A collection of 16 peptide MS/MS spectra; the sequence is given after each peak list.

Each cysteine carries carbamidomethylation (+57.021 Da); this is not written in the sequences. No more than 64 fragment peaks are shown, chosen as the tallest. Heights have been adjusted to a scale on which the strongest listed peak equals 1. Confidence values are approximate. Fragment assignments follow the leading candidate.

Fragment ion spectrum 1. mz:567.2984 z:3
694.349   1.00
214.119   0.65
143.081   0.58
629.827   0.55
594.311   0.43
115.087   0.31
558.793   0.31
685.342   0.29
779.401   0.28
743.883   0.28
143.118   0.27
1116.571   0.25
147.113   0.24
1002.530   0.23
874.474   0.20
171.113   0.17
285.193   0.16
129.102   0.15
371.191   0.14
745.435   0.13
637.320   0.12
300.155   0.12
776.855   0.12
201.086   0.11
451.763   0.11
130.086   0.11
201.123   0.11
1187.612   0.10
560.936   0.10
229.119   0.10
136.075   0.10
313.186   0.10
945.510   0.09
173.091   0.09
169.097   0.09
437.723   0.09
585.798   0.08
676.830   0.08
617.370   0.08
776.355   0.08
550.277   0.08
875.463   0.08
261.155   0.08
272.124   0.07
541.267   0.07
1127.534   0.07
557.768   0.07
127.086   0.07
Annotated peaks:
115.09 → a2
129.10 → y1-H2O
130.09 → y1-NH3
143.08 → b2
143.12 → int(AV-CO)
147.11 → y1
171.11 → int(AV)
173.09 → int(EA-CO)
201.09 → int(EA)
201.12 → int(VE-CO)
214.12 → b3
229.12 → int(VE)
261.16 → y2
272.12 → int(EAA)
285.19 → a4
300.16 → int(AVE)
313.19 → b4
371.19 → int(AAVE)
550.28 → y10-NH3^2+
558.79 → y10^2+
585.80 → y11-NH3^2+
594.31 → y11^2+
617.37 → y5
629.83 → y12^2+
685.34 → y13-H2O^2+
694.35 → y13^2+
743.88 → y14^2+
745.44 → y6
779.40 → y15^2+
874.47 → y7
945.51 → y8
1002.53 → y9
1116.57 → y10
1187.61 → y11
First choice: AAAVEAANGAEQTRVNK (0.99)
Mods: none; Calculated monoisotopic mass: 1698.8649 Da; Backbone bonds with an ion: 13 of 16

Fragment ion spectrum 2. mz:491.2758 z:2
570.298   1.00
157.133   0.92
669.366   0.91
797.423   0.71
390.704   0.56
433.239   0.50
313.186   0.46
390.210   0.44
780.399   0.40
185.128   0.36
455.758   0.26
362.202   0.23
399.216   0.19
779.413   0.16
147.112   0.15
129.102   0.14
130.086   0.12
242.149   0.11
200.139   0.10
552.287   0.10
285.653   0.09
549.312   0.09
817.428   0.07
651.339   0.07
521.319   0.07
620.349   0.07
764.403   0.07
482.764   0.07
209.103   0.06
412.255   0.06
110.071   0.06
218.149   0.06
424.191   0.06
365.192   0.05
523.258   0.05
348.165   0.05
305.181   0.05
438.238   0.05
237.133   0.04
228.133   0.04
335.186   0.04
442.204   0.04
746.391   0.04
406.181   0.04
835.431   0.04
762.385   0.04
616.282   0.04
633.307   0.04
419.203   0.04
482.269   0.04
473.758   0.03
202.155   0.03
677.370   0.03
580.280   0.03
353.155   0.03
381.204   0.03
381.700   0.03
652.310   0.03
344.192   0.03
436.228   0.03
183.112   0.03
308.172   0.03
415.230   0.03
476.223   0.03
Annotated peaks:
110.07 → imm H
129.10 → y1-H2O
130.09 → y1-NH3
147.11 → y1
157.13 → a2
185.13 → b2
200.14 → y2-H2O
209.10 → int(HA)
218.15 → y2
228.13 → int(QV)
237.13 → int(VH)
242.15 → int(LQ)
285.65 → y6^2+
305.18 → y3
308.17 → int(VHA)
313.19 → b3
335.19 → y7^2+
344.19 → y4-H2O
353.16 → int(HAGS)
362.20 → y4
365.19 → int(QVH)
390.21 → y8-H2O^2+
390.70 → y8-NH3^2+
399.22 → y8^2+
412.26 → b4
415.23 → y5-H2O
433.24 → y5
436.23 → int(QVHA)
455.76 → y9^2+
482.27 → parent-H2O^2+
482.76 → parent-NH3^2+
521.32 → a5
549.31 → b5
552.29 → y6-H2O
570.30 → y6
620.35 → b6
669.37 → y7
677.37 → b7
746.39 → b8-H2O
764.40 → b8
779.41 → y8-H2O
780.40 → y8-NH3
797.42 → y8
817.43 → b9-H2O
First choice: ALQVHAGSAK (0.99)
Mods: none; Calculated monoisotopic mass: 980.5403 Da; Backbone bonds with an ion: 9 of 9

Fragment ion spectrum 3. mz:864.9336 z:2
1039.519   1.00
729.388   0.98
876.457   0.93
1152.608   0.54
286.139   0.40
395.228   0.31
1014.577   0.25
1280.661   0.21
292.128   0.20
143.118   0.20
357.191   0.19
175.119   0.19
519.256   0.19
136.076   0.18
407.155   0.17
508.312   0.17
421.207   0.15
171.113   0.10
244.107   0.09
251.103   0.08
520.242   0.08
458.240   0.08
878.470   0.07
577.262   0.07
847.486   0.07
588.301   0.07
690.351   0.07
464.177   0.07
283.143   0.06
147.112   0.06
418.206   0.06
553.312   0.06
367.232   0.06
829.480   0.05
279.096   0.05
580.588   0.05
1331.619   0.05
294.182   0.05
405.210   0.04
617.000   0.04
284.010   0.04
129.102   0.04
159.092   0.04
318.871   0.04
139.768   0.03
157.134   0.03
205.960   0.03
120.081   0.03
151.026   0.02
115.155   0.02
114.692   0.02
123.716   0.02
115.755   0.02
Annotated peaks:
120.08 → imm F
136.08 → imm Y
143.12 → a2
171.11 → b2
175.12 → y1
251.10 → int(DY-CO)
279.10 → int(DY)
286.14 → b3
292.13 → int(YQ)
405.21 → int(YQL)
407.16 → int(DYQ)
418.21 → y3
519.26 → y4
520.24 → int(IDYQ)
577.26 → b5
690.35 → b6
729.39 → y6
876.46 → y7
1039.52 → y8
1152.61 → y9
1280.66 → y10
First choice: GIDYQLYFPITQDR (0.99)
Mods: none; Calculated monoisotopic mass: 1727.8519 Da; Backbone bonds with an ion: 10 of 13

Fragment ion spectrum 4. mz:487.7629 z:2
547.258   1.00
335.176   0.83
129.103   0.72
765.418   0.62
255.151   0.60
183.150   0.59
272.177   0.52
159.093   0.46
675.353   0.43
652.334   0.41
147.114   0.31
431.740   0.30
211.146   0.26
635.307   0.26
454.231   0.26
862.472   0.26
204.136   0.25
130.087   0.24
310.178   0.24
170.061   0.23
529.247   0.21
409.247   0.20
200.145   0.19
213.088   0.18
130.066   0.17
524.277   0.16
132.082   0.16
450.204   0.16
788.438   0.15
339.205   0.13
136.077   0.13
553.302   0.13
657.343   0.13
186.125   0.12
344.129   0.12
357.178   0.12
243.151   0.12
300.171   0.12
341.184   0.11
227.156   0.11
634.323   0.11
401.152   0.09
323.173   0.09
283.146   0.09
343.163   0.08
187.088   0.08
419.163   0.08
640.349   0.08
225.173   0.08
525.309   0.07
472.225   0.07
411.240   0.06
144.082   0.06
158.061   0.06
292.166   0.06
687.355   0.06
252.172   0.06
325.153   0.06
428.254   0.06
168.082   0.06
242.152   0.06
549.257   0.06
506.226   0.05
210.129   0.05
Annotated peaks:
129.10 → y1-H2O
130.09 → y1-NH3
147.11 → y1
159.09 → imm W
186.13 → y2-H2O
204.14 → y2
272.18 → a2
300.17 → b2
335.18 → y3
341.18 → int(KPD)
344.13 → int(PDM)
401.15 → int(PDMG)
411.24 → b3-NH3
450.20 → y4
472.23 → int(KPDM)
529.25 → y5-H2O
547.26 → y5
640.35 → b5
657.34 → y6-H2O
675.35 → y6
788.44 → y7
First choice: WLKPDMGK (0.99)
Mods: none; Calculated monoisotopic mass: 973.5055 Da; Backbone bonds with an ion: 7 of 7

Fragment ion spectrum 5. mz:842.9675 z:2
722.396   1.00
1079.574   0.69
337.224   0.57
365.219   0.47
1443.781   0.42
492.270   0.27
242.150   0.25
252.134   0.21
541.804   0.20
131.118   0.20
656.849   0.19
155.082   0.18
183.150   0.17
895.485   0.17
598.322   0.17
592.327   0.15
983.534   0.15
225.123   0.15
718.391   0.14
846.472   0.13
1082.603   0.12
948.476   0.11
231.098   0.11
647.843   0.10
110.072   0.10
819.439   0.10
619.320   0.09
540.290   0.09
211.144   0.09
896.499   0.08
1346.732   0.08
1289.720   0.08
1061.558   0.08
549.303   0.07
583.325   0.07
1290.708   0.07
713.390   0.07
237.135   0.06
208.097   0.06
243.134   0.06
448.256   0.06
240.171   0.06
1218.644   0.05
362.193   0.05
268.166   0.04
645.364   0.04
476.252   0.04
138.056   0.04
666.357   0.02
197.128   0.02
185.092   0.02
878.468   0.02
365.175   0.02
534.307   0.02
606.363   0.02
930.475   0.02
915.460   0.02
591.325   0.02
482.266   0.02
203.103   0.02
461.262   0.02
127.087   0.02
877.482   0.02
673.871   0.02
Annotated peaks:
110.07 → imm H
127.09 → int(PG-CO)
155.08 → int(PG)
183.15 → int(PL-CO)
185.09 → int(PS)
203.10 → int(TE-CO)
211.14 → int(PL)
225.12 → b2-NH3
231.10 → int(TE)
237.14 → int(VH)
242.15 → b2
243.13 → y2-H2O
252.13 → int(PGP)
268.17 → int(GPL)
362.19 → y3
365.22 → int(PGPL)
448.26 → y8^2+
461.26 → y4
476.25 → b5-NH3
534.31 → int(PTVHV)
540.29 → y10^2+
549.30 → int(PGPLPS)
598.32 → y5
606.36 → b6
619.32 → int(PSPTVH)
645.36 → y12^2+
673.87 → y13^2+
713.39 → y14-H2O^2+
722.40 → y14^2+
877.48 → y8-H2O
895.49 → y8
1061.56 → y10-H2O
1079.57 → y10
1289.72 → y12
1346.73 → y13
1443.78 → y14
First choice: LQPGPLPSPTVHVTEL (0.99)
Mods: none; Calculated monoisotopic mass: 1683.9196 Da; Backbone bonds with an ion: 8 of 15

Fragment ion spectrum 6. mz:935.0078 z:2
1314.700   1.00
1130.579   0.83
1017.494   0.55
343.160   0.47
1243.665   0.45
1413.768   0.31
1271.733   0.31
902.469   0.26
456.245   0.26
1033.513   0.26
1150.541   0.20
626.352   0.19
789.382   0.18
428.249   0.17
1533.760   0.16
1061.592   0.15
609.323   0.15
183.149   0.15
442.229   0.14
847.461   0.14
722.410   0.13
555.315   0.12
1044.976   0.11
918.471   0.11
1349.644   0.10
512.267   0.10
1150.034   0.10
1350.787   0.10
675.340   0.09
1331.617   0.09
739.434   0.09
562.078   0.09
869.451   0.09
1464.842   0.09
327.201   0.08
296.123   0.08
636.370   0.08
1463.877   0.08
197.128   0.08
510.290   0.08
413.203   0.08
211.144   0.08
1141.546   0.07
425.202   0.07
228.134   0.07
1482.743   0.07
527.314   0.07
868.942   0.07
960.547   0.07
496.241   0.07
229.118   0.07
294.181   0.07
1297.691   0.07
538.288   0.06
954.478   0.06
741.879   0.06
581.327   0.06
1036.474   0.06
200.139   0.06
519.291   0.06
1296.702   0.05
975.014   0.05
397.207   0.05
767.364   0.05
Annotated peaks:
200.14 → int(NL-CO)
228.13 → int(NL)
229.12 → b2
327.20 → int(NLV)
343.16 → b3
428.25 → a4
442.23 → int(DNLV)
456.25 → b4
538.29 → b5-NH3
555.32 → b5
609.32 → b6-NH3
626.35 → b6
675.34 → y6
722.41 → b7-NH3
739.43 → b7
789.38 → y7
869.45 → y16-H2O^2+
902.47 → y8
1017.49 → y9
1130.58 → y10
1243.67 → y11
1314.70 → y12
1413.77 → y13
First choice: LDNLVAILDINRLGQSD (0.99)
Mods: none; Calculated monoisotopic mass: 1868.0003 Da; Backbone bonds with an ion: 10 of 16

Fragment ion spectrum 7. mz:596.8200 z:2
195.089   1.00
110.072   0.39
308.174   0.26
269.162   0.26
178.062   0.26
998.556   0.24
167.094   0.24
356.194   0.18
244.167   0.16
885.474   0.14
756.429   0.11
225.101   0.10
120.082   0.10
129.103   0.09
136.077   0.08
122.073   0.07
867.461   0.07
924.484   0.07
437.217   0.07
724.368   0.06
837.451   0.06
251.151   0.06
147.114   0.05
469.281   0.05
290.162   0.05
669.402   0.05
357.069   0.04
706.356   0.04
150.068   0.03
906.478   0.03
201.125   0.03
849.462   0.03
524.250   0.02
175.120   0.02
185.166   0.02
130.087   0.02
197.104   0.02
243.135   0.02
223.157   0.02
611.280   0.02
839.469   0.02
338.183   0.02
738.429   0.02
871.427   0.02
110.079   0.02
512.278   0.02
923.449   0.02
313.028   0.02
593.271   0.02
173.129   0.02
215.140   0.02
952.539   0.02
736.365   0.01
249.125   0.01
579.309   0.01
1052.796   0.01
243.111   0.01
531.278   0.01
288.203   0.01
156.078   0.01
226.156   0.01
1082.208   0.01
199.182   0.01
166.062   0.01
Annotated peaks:
110.07 → imm H
167.09 → a2
173.13 → int(SL-CO)
195.09 → b2
197.10 → int(SH-CO)
201.13 → int(SL)
215.14 → int(LE-CO)
225.10 → int(SH)
243.14 → int(LE)
251.15 → y2-H2O
269.16 → y2
290.16 → b3-H2O
308.17 → b3
338.18 → y3-H2O
356.19 → y3
437.22 → b4
469.28 → y4
524.25 → b5
531.28 → b10^2+
593.27 → b6-H2O
611.28 → b6
669.40 → y6
706.36 → b7-H2O
724.37 → b7
756.43 → y7
837.45 → b8
867.46 → y8-H2O
885.47 → y8
906.48 → b9-H2O
924.48 → b9
998.56 → y9
First choice: GHLESSLLSHL (0.99)
Mods: none; Calculated monoisotopic mass: 1191.6248 Da; Backbone bonds with an ion: 9 of 10

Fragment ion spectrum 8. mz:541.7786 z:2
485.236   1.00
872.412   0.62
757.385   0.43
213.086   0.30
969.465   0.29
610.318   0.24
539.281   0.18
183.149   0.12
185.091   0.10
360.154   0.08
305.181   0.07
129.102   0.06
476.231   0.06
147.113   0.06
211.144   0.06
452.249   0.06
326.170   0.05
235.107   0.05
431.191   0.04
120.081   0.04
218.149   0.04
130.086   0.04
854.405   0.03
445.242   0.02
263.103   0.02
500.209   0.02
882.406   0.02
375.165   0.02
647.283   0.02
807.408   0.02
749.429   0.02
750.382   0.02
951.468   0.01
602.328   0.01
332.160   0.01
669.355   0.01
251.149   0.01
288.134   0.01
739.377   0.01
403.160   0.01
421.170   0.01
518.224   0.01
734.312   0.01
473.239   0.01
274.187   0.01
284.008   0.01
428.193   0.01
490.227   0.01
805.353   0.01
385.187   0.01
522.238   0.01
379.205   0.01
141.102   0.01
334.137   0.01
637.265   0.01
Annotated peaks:
120.08 → imm F
129.10 → y1-H2O
130.09 → y1-NH3
147.11 → y1
183.15 → a2
185.09 → int(PD-CO)
211.14 → b2
213.09 → int(PD)
218.15 → y2
235.11 → int(SF)
263.10 → int(DF)
305.18 → y3
326.17 → b3
334.14 → int(DFA)
360.15 → int(PDF)
421.17 → int(DFAS)
428.19 → y8-NH3^2+
431.19 → int(PDFA)
445.24 → a4
452.25 → y4
473.24 → b4
476.23 → y9-H2O^2+
485.24 → y9^2+
518.22 → int(PDFAS)
539.28 → y5
610.32 → y6
739.38 → y7-H2O
757.39 → y7
854.41 → y8-H2O
872.41 → y8
969.47 → y9
First choice: LPDFASFSAK (0.99)
Mods: none; Calculated monoisotopic mass: 1081.5444 Da; Backbone bonds with an ion: 9 of 9

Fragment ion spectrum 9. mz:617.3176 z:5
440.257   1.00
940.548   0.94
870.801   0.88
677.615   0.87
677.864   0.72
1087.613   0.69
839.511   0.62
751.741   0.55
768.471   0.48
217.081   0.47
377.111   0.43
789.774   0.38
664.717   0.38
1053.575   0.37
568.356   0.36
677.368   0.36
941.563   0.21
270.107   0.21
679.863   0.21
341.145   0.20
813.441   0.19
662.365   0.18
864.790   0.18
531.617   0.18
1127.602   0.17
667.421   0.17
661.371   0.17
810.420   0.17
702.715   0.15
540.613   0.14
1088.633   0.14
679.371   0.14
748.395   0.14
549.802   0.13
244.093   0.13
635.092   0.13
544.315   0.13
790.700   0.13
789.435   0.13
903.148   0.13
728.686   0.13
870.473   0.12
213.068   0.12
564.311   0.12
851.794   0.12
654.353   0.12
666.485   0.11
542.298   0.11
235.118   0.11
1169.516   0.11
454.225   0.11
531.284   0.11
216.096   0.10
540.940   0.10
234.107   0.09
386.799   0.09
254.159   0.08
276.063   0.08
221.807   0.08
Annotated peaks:
217.08 → b2
235.12 → int(PH)
244.09 → int(GDA)
254.16 → int(PR)
270.11 → int(PGD)
276.06 → int(DC)
341.15 → int(PGDA)
377.11 → b3
440.26 → y4
454.23 → int(PGDAL)
544.32 → y10^2+
568.36 → y5
661.37 → y12^2+
667.42 → y6
702.72 → y18^3+
751.74 → y19^3+
768.47 → y7
789.44 → y20^3+
839.51 → y8
870.47 → y23^3+
940.55 → y9
1053.58 → y18^2+
1087.61 → y10
First choice: TDCPGDALFDLLRTWPHFTATVKPRPA (0.99)
Mods: only the fixed ones; Calculated monoisotopic mass: 3081.5495 Da; Backbone bonds with an ion: 14 of 26

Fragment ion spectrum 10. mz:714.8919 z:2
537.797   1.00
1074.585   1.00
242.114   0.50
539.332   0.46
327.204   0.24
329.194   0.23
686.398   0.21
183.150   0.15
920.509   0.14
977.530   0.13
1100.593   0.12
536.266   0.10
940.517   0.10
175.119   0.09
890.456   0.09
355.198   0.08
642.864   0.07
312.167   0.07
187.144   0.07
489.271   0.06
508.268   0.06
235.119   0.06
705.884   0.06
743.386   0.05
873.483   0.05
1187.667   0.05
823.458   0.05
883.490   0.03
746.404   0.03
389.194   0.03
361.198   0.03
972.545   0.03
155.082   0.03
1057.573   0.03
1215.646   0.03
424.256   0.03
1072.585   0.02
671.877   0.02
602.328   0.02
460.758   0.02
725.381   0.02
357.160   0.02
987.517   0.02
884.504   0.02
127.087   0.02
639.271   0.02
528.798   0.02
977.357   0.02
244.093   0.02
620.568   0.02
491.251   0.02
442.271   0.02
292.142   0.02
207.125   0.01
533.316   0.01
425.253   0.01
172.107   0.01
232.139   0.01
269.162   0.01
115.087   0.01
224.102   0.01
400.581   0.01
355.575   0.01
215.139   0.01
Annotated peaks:
127.09 → int(GP-CO)
155.08 → int(GP)
175.12 → y1
207.13 → int(PH-CO)
224.10 → b3-H2O
232.14 → y2
235.12 → int(PH)
242.11 → b3
292.14 → int(GPH)
312.17 → y3-NH3
327.20 → a4
329.19 → y3
355.20 → b4
389.19 → int(PGPH)
425.25 → y4-NH3
460.76 → y8^2+
489.27 → y9^2+
536.27 → int(PGPHF)
537.80 → y10^2+
539.33 → y5
642.86 → y12^2+
686.40 → y6
705.88 → parent-H2O^2+
725.38 → b8-H2O
743.39 → b8
823.46 → y7
890.46 → b9
920.51 → y8
977.53 → y9
987.52 → b10
1074.59 → y10
1100.59 → b11
1187.67 → y11
First choice: SGPLPGPHFPLPGR (0.99)
Mods: none; Calculated monoisotopic mass: 1427.7674 Da; Backbone bonds with an ion: 12 of 13

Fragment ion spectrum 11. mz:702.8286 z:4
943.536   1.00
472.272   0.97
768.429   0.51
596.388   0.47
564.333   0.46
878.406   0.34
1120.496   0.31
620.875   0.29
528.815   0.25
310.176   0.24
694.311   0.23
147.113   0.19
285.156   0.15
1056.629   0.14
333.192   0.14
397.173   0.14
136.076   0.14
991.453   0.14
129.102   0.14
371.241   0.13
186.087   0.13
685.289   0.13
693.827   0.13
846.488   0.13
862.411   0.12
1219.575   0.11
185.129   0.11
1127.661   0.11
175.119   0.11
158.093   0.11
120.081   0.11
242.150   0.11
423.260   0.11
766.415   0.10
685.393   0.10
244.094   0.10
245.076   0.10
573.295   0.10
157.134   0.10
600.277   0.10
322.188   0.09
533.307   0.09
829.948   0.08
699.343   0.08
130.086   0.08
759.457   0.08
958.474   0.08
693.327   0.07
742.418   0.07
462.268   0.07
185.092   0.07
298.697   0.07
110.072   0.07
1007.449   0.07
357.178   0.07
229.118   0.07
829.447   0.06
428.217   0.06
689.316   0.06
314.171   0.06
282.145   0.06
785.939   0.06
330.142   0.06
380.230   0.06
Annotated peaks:
110.07 → imm H
120.08 → imm F
136.08 → imm Y
157.13 → int(LA-CO)
158.09 → y1-NH3
175.12 → y1
185.09 → int(PS)
185.13 → int(LA)
244.09 → int(NE)
298.70 → y5^2+
314.17 → int(ELA)
357.18 → int(NEL)
371.24 → y3
380.23 → y6^2+
428.22 → int(NELA)
472.27 → y8^2+
528.82 → y9^2+
564.33 → y10^2+
596.39 → y5
620.88 → y11^2+
685.39 → y12^2+
742.42 → y13^2+
759.46 → y6
785.94 → y14^2+
829.45 → y15^2+
829.95 → y15^2+ isotope
846.49 → y7
943.54 → y8
1056.63 → y9
1127.66 → y10
First choice: CGHIFCN[Deamidated]TCSSNELALPSYPKPVR (0.95)
Mods: deamidation on N7; Calculated monoisotopic mass: 2807.2829 Da; Backbone bonds with an ion: 13 of 23

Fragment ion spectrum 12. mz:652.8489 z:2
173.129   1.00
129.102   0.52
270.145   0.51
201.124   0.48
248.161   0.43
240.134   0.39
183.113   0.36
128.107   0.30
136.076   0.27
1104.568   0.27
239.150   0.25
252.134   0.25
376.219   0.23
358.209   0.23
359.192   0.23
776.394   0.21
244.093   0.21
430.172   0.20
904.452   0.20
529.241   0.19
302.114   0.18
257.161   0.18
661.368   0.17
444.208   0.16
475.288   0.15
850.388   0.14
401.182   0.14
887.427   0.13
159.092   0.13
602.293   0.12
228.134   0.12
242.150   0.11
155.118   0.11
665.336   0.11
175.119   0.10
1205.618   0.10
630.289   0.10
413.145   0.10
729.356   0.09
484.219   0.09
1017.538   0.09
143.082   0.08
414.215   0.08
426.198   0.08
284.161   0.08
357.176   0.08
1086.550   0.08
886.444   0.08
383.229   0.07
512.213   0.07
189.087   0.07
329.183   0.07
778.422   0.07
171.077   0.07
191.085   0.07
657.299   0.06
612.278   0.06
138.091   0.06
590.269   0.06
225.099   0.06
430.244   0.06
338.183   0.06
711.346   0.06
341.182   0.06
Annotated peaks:
159.09 → imm W
171.08 → int(TS-H2O)
173.13 → a2
183.11 → b2-H2O
189.09 → int(TS)
201.12 → b2
228.13 → int(VQ)
242.15 → int(IQ)
244.09 → int(QD)
248.16 → y2
257.16 → int(QK)
270.15 → b3-H2O
302.11 → int(DW)
329.18 → int(SIQ)
357.18 → int(IQD)
358.21 → y3-H2O
359.19 → y3-NH3
376.22 → y3
383.23 → b4-H2O
401.18 → int(DWV)
414.22 → int(WVQ)
430.17 → int(QDW)
444.21 → int(SIQD)
475.29 → y4
529.24 → int(QDWV)
661.37 → y5
776.39 → y6
886.44 → y7-H2O
887.43 → y7-NH3
904.45 → y7
1017.54 → y8
1086.55 → y9-H2O
1104.57 → y9
1205.62 → y10
First choice: VTSIQDWVQKT (0.99)
Mods: none; Calculated monoisotopic mass: 1303.6772 Da; Backbone bonds with an ion: 9 of 10

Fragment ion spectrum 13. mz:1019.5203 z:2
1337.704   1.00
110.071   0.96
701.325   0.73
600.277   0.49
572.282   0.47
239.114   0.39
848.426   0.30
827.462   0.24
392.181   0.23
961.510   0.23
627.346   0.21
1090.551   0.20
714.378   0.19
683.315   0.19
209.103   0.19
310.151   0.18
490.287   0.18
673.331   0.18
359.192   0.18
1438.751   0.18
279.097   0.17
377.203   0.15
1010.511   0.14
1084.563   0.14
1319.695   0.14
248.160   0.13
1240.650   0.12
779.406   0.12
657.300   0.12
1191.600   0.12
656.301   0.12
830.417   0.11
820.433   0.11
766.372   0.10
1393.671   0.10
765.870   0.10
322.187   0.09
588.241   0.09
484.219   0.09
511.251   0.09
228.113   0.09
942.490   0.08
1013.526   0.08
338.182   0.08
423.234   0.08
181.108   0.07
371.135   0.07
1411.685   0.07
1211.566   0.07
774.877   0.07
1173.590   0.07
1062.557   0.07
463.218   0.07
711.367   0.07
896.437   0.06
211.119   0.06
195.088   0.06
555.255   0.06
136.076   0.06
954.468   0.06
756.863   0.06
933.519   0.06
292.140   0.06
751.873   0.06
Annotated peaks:
110.07 → imm H
136.08 → imm Y
181.11 → int(AH-CO)
209.10 → int(AH)
211.12 → int(HT-CO)
239.11 → int(HT)
248.16 → y2
279.10 → b2
292.14 → int(AHT-H2O)
310.15 → int(AHT)
322.19 → int(IAH)
338.18 → int(LSH)
359.19 → y3-H2O
377.20 → y3
392.18 → b3
423.23 → int(IAHT)
463.22 → b4
490.29 → y4
511.25 → int(PGVAAD)
572.28 → a5
600.28 → b5
627.35 → y5
673.33 → a6
683.32 → b6-H2O
701.33 → b6
711.37 → y14-NH3^2+
714.38 → y6
765.87 → b15-H2O^2+
766.37 → b15-H2O^2+ isotope
774.88 → b15^2+
779.41 → y15-H2O^2+
827.46 → y7
942.49 → y8
954.47 → b9
1010.51 → parent-H2O^2+
1013.53 → y9
1084.56 → y10
1211.57 → b12
1240.65 → y12
1319.70 → y13-H2O
1337.70 → y13
1393.67 → b14-H2O
1411.69 → b14
1438.75 → y14
First choice: YDIAHTPGVAADLSHIETK (0.99)
Mods: none; Calculated monoisotopic mass: 2037.0167 Da; Backbone bonds with an ion: 15 of 18

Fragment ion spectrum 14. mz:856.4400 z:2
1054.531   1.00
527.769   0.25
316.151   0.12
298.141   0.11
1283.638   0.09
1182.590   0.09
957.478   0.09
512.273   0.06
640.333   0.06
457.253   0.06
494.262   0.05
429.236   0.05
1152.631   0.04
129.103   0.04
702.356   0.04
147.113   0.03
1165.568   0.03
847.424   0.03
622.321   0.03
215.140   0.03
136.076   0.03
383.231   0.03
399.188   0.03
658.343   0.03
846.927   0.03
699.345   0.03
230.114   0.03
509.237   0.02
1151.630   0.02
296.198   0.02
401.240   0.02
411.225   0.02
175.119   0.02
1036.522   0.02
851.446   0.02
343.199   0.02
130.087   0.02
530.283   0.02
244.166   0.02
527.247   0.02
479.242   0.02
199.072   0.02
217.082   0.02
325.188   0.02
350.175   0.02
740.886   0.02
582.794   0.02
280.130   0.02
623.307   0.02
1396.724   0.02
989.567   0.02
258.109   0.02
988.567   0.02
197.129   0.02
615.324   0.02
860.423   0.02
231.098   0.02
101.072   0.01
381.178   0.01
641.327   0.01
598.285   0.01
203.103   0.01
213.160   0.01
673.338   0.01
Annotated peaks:
101.07 → imm Q
175.12 → y1
197.13 → int(LT-H2O)
199.07 → b2-H2O
213.16 → int(VL)
215.14 → int(LT)
217.08 → b2
230.11 → int(TQ)
298.14 → b3-H2O
316.15 → b3
325.19 → int(LTQ-H2O)
343.20 → int(LTQ)
401.24 → a4
411.23 → b4-H2O
429.24 → b4
457.25 → y4
479.24 → y10^2+
512.27 → b5-H2O
527.77 → y11^2+
530.28 → b5
582.79 → y12-H2O^2+
615.32 → y6
640.33 → b6-H2O
658.34 → b6
702.36 → y7
847.42 → parent-H2O^2+
860.42 → y9
957.48 → y10
1036.52 → y11-H2O
1054.53 → y11
1165.57 → y12-NH3
1182.59 → y12
1283.64 → y13
1396.72 → y14
First choice: Q[Deamidated]SVLTQPPSASGTPGQR (0.99)
Mods: deamidation on Q1; Calculated monoisotopic mass: 1710.8537 Da; Backbone bonds with an ion: 11 of 16

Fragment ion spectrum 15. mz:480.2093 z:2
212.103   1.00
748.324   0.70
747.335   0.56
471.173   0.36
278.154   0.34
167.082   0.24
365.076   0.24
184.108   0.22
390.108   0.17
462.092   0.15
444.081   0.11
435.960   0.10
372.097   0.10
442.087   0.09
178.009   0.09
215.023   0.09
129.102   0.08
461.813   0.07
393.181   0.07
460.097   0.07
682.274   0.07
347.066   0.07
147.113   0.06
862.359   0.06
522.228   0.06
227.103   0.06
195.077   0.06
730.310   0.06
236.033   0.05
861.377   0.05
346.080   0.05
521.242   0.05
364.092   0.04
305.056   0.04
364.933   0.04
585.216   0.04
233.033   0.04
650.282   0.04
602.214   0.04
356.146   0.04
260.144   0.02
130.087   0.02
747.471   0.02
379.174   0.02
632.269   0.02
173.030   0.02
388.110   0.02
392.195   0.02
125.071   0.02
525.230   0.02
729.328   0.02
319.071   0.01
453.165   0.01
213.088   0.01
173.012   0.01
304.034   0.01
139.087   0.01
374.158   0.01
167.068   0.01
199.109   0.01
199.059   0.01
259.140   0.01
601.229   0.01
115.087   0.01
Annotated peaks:
129.10 → y1-H2O
130.09 → y1-NH3
147.11 → y1
195.08 → b2-H2O
213.09 → b2
260.14 → y2-H2O
278.15 → y2
356.15 → int(PEE)
392.20 → y3
471.17 → int(N[Deamidated]PEE)
521.24 → y4
601.23 → int(PEENM)
632.27 → y5-H2O
650.28 → y5
682.27 → b6
729.33 → y6-H2O
730.31 → y6-NH3
747.34 → y6
862.36 → y7
First choice: PN[Deamidated]PEENMK (0.85); or PNPEEN[Deamidated]MK (0.10)
Mods: deamidation on N2; Calculated monoisotopic mass: 958.4066 Da; Backbone bonds with an ion: 7 of 7

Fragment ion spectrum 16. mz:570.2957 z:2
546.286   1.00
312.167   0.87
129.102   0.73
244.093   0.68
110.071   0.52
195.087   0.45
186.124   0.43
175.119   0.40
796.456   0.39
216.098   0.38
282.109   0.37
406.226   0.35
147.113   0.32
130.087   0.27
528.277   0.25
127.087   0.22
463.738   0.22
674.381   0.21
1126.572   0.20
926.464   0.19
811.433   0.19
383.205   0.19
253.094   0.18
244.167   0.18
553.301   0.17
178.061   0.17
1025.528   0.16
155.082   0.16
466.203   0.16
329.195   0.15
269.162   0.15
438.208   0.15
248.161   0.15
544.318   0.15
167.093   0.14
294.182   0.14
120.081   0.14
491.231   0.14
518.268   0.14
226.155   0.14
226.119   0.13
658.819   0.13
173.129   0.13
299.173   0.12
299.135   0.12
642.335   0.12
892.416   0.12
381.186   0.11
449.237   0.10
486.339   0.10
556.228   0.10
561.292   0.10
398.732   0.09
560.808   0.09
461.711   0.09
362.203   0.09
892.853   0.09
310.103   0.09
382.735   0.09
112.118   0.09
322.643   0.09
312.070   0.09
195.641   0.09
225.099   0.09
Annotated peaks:
110.07 → imm H
129.10 → y1-H2O
130.09 → y1-NH3
147.11 → y1
186.12 → a2
248.16 → y2
299.14 → int(PSN)
362.20 → y3
381.19 → b7-NH3^2+
406.23 → y7^2+
438.21 → b8-NH3^2+
449.24 → y4
463.74 → y8^2+
466.20 → b4
528.28 → y5-H2O
546.29 → y5
561.29 → parent-H2O^2+
674.38 → y6
811.43 → y7
892.42 → b8
926.46 → y8
1025.53 → y9
First choice: NVN[Deamidated]HKPSNTK (0.99)
Mods: deamidation on N3; Calculated monoisotopic mass: 1138.5731 Da; Backbone bonds with an ion: 9 of 9

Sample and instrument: Sample from Homo sapiens. Spectra were acquired by HCD fragmentation.